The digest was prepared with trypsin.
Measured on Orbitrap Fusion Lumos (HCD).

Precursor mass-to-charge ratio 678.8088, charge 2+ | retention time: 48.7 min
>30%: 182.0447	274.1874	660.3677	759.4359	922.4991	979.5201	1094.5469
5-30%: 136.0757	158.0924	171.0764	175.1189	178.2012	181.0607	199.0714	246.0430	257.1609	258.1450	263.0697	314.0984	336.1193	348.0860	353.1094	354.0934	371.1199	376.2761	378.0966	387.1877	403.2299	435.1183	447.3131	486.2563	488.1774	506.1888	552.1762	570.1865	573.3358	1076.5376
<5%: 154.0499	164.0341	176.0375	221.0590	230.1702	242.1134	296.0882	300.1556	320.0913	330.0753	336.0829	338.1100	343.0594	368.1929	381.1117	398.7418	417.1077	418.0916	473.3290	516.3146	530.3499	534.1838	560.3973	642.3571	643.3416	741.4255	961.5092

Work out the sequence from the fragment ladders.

The precursor at m/z 678.8088, charge 2+, has a neutral mass of 1355.603 Da.

y ladder (C-terminus first), start = water + proton (19.018):
y1 175.1189: +156.1011 = R
y2 274.1874: +99.0685 = V
y3 403.2299: +129.0425 = E
y4 516.3146: +113.0847 = L/I
y5 573.3358: +57.0212 = G
y6 660.3677: +87.0319 = S
y7 759.4359: +99.0682 = V
y8 922.4991: +163.0632 = Y
y9 979.5201: +57.0210 = G
y10 1094.5469: +115.0268 = D
From the last y ion to the intact peptide (MH+): 262.06 = a gap that may be D + M(+15.99), or M + M (this step gives no order)

Starting from a proton (1.007), the b series reads from the N-terminus:
b2 263.0697: +262.0624 = a gap that may be D + M(+15.99), or M + M (this step gives no order)
b3 378.0966: +115.0269 = D
b4 435.1183: +57.0217 = G

Together the steps give {262.0624}DGYVSGLEVR, with each open stretch written as its mass. Each L may be isoleucine.

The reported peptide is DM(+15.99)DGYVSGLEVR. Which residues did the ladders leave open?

Gap 262.0624 -> DM(+15.99) (262.062)
Total: 1355.603 Da calculated, 1355.603 Da from the precursor.

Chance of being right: 99%
Marked peaks: {"Imm-Y": 136.08, "y1-NH3": 158.09, "y1": 175.12, "b2-CH4SO": 199.07, "y2-NH3": 257.16, "SGL internal": 258.15, "b2": 263.07, "y2": 274.19, "GLE internal": 300.16, "b3-CH4SO": 314.10, "M(+15.99)DG internal": 320.09, "DGY internal": 336.12, "b4-CH4SO": 371.12, "b3": 378.10, "SGLE internal": 387.19, "y3": 403.23, "b4-H2O": 417.11, "b4": 435.12, "y4": 516.31, "b5-CH4SO": 534.18, "y5": 573.34, "y6-H2O": 642.36, "y6-NH3": 643.34, "y6": 660.37, "y7-H2O": 741.43, "y7": 759.44, "y8": 922.50, "y9-H2O": 961.51, "y9": 979.52, "y10-H2O": 1076.54, "y10": 1094.55}